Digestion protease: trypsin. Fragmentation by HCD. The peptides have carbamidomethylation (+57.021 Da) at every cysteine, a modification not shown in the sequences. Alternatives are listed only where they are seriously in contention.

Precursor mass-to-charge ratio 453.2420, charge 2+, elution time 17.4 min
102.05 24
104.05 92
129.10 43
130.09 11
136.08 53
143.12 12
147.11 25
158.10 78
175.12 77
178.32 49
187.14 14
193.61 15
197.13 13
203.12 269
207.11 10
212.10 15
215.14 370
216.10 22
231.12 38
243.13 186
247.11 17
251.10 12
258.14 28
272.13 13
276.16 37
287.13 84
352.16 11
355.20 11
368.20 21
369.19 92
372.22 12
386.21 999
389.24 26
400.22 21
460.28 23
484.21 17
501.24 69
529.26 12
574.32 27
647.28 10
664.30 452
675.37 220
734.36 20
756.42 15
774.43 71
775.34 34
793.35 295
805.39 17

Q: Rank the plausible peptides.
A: MVTNAIEK (0.99)

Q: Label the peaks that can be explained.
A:
Imm-E: 102.05
Imm-M: 104.05
y1-H2O: 129.10
y1-NH3: 130.09
y1: 147.11
a2: 203.12
b2: 231.12
y2-H2O: 258.14
y2: 276.16
int. TNA: 287.13
y3: 389.24
int. TNAI: 400.22
y4: 460.28
y5: 574.32
y6: 675.37
y7-H2O: 756.42
y7: 774.43

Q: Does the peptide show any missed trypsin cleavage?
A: None.